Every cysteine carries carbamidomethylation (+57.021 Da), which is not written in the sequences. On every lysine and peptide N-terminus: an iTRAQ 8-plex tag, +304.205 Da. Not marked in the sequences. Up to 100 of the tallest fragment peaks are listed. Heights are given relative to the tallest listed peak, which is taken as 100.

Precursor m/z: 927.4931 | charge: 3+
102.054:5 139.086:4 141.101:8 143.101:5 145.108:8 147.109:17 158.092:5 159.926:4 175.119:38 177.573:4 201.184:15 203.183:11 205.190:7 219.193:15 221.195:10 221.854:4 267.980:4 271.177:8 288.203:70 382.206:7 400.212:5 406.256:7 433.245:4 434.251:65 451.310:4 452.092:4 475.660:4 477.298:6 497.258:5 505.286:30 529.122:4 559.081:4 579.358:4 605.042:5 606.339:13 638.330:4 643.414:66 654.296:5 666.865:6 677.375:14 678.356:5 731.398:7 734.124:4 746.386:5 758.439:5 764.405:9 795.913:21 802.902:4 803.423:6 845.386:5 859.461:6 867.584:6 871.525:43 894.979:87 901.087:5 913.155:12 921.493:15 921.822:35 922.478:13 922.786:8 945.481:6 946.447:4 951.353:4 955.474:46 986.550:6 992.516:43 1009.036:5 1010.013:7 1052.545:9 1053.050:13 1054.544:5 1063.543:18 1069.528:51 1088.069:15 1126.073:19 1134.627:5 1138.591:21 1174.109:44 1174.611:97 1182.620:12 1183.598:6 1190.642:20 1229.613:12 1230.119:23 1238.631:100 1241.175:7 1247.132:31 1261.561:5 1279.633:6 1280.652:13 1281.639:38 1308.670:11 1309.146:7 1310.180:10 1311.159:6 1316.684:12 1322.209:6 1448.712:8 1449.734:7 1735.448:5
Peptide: EATASIDAIREEGFDIDLIELR
Reliability: 0.99
Chemical formula: C114[13C]7H198N31[15N]O42
Calculated monoisotopic mass: 2779.4547 Da
Error: +1.0 ppm
Share of listed intensity explained: 72%
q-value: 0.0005
Protein's organism: Phaeodactylum tricornutum
Order taken from the database: I6-D7, I9-R10, G13-F14
Fragment assignments: imm(E) (102.054), y1-NH3 (158.092), y1 (175.119), y2-NH3 (271.177), y2 (288.203), y3-NH3 (400.212), a1 (406.256), b1 (434.251), a2 (477.298), b2 (505.286), b3 (606.339), y5 (643.414), b10++ (666.865), b4 (677.375), b11++ (731.398), b5-H2O (746.386), y6 (758.439), b5 (764.405), b12++ (795.913), y14++ (859.461), y7 (871.525), y15++ (894.979), precursor-H2O+++ (921.493), precursor-NH3+++ (921.822), b15++ (955.474), y8 (986.550), b7 (992.516), y17++ (1009.036), y18++ (1052.545), y18++ 13C (1053.050), b8 (1063.543), b17++ (1069.528), y19++ (1088.069), b18++ (1126.073), y20++ (1138.591), y21++ (1174.109), y21++ 13C (1174.611), b19++ (1182.620), y10 (1190.642), b20-NH3++ (1238.631), b20++ (1247.132), y12 (1448.712)

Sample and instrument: The sample comes from Phaeodactylum tricornutum. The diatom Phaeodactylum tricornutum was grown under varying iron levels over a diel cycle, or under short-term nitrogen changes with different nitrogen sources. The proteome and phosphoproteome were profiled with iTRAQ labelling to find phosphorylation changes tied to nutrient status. Conditions of this sample: material: cells. The proteins underwent trypsin digestion. Mass spectrometer: LTQ Orbitrap Velos.